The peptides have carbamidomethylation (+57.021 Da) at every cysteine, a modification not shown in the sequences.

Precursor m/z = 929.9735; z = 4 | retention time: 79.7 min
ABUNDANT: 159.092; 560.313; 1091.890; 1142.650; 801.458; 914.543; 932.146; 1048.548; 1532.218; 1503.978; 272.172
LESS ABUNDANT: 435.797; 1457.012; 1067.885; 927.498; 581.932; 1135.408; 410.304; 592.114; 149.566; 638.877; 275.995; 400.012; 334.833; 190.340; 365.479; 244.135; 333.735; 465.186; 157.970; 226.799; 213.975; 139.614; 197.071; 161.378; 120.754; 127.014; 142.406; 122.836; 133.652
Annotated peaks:
* 159.092 = imm(W)
* 560.313 = y5
* 801.458 = y7
* 914.543 = y8
* 927.498 = y16 2+
* 1048.548 = y18 2+
* 1142.650 = y10
Plausible peptides:
1) TGWTAFDEEKTELINQTVTCHIDLILQGLSQR, probability 60%
2) another sequence or form, probability 40%
Neutral mass: 3715.865 Da

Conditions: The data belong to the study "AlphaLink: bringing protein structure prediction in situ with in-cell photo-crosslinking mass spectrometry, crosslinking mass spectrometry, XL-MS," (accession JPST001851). The sample under study is from Escherichia coli. Conditions of this sample: run type: fraction series; strain: K12; material: cells; treatment: photo-leucine labelling and in-cell UV crosslinking; dose: 0.75 mM photo-leucine; time: 22 h growth; medium: M9 minimal medium with 0.2% glucose; extract: membrane fraction, crosslinked peptides enriched by SCX and SEC; fraction: SCX18_SEC6. The peptides result from digestion with trypsin. Which instrument? Orbitrap Fusion Lumos.